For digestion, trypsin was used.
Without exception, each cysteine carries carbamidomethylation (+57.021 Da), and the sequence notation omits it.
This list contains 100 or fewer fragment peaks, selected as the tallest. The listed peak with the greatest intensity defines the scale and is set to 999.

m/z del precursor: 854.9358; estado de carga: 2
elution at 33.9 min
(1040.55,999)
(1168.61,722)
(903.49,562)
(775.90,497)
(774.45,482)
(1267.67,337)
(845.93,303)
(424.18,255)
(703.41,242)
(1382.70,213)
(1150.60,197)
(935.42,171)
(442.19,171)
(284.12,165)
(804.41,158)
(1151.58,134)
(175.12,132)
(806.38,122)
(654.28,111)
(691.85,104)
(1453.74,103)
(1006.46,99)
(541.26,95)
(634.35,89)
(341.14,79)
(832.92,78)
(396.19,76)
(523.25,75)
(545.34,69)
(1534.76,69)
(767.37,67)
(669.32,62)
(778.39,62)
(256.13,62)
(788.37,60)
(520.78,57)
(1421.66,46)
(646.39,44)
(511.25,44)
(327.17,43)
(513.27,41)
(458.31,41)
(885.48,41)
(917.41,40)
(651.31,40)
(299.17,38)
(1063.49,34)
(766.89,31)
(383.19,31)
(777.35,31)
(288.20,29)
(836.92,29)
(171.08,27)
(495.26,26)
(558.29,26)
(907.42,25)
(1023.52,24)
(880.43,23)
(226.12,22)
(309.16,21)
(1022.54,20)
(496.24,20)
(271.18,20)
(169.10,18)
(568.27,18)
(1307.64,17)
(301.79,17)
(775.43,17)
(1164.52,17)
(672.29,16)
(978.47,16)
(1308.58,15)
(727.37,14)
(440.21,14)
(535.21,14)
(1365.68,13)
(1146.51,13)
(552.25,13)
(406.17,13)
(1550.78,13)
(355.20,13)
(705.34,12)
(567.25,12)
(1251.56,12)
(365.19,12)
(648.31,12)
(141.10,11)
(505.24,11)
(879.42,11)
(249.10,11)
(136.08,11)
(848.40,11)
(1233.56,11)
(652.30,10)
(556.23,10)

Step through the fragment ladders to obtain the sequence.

Given a precursor m/z of 854.9358 and a charge of 2+, the neutral mass equals 1707.857 Da.

y ions in order from the C-terminus, measured from water plus a proton (19.018):
y1 175.12: +156.10 = R
y2 288.20: +113.08 = L/I
y4 458.31: +170.11 = perhaps A + V, or G + L/I (order unknown)
y5 545.34: +87.03 = S
y6 646.39: +101.05 = T
y7 703.41: +57.02 = G
y8 774.45: +71.04 = A
y9 903.49: +129.04 = E
y10 1040.55: +137.06 = H
y11 1168.61: +128.06 = Q
y12 1267.67: +99.06 = V
y13 1382.70: +115.03 = D
y14 1453.74: +71.04 = A
y15 1550.78: +97.04 = P
The last y ion falls 158.08 short of MH+, which corresponds to perhaps A + S, or G + T (order unknown)

For the b series, read from the N-terminus and start from a proton (1.007):
b? 256.13: +255.12 = an unread stretch
b? 327.17: +71.04 = A
b? 442.19: +115.02 = D
b? 541.26: +99.07 = V
b? 669.32: +128.06 = Q
b? 806.38: +137.06 = H
b? 935.42: +129.04 = E
b? 1006.46: +71.04 = A
b? 1063.49: +57.03 = G
b? 1164.52: +101.03 = T
b? 1251.56: +87.04 = S
b? 1308.58: +57.02 = G
b? 1421.66: +113.08 = L/I
b? 1534.76: +113.10 = L/I
Going from the last b ion to the whole peptide (MH+ minus water): 156.09 = R

Combined: (158.08 Da)PADVQHEAGTSGLLR. These steps give only the mass of each gap. L stands for leucine or isoleucine, which have the same mass.

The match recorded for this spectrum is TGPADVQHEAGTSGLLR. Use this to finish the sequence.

- TG: calculated 158.069, observed 158.08
The peptide's calculated mass is 1707.854 Da.

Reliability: 99%
Annotation:
- 1040.55: y10
- 1168.61: y11
- 903.49: y9
- 775.90: y15(2+)
- 774.45: y8
- 1267.67: y12
- 845.93: parent-18(2+)
- 424.18: b5-18
- 703.41: y7
- 1382.70: y13
- 1150.60: y11-18
- 935.42: b9
- 442.19: b5
- 284.12: int. PAD
- 804.41: y16(2+)
- 1151.58: y11-17
- 175.12: y1
- 806.38: b8
- 691.85: y13(2+)
- 1453.74: y14
- 1006.46: b10
- 541.26: b6
- 634.35: y12(2+)
- 341.14: int. GPAD
- 523.25: b6-18
- 545.34: y5
- 1534.76: b16
- 669.32: b7
- 256.13: b3
- 788.37: b8-18
- 520.78: y10(2+)
- 1421.66: b15
- 646.39: y6
- 511.25: int. PADVQ
- 327.17: b4
- 513.27: a6
- 458.31: y4
- 885.48: y9-18
- 917.41: b9-18
- 651.31: b7-18
- 299.17: a4
- 1063.49: b11
- 766.89: y15-18(2+)
- 383.19: int. PADV
- 288.20: y2
- 907.42: a9
- 1023.52: y10-17
- 226.12: int. GPA
- 309.16: b4-18
- 1022.54: y10-18
- 271.18: y2-17
- 169.10: int. PA
- 1164.52: b12
- 1308.58: b14
- 727.37: y14(2+)
- 1365.68: y13-17
- 1146.51: b12-18
- 1550.78: y15
- 1251.56: b13
- 365.19: int. VQH
- 648.31: int. PADVQH
- 141.10: int. PA-28
- 1233.56: b13-18
- 652.30: b7-17